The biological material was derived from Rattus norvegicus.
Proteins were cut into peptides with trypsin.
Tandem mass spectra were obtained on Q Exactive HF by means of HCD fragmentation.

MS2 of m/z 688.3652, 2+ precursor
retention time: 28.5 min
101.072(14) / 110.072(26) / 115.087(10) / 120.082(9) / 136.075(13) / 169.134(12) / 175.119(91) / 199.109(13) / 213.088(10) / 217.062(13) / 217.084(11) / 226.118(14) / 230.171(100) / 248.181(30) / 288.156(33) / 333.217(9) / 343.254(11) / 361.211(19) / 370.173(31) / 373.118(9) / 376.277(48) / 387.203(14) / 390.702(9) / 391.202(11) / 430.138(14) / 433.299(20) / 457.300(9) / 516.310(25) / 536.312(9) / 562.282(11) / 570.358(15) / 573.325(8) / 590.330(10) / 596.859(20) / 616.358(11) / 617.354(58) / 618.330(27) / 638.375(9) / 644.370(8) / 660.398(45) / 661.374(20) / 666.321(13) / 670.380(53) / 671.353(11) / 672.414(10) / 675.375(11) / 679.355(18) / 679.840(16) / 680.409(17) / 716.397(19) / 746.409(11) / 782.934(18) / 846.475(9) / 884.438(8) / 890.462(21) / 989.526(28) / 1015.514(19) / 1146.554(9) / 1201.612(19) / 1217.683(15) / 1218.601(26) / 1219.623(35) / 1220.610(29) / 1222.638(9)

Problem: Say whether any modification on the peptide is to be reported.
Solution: Yes, the peptide bears a TMT 6/10/11-plex tag on the N-terminus.

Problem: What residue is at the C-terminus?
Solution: R (arginine).

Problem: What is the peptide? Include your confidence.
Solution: (+229.16)-MSNLASGVPDR
Est. probability: 0.99
Other candidates: none in contention

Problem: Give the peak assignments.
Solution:
| m/z | ion |
|---|---|
| 175.119 | y1 |
| 387.203 | y3 |
| 1015.514 | y10 |
| 361.211 | b1 |
| 562.282 | b3 |
| 675.375 | b4 |
| 746.409 | b5 |
| 890.462 | b7 |
| 989.526 | b8 |
| 1201.612 | b10 |
| 370.173 | y3-NH3 |
| 333.217 | a1 |
| 679.355 | precursor-H2O++ |
| 679.840 | precursor-NH3++ |
| 230.171 | intact tag |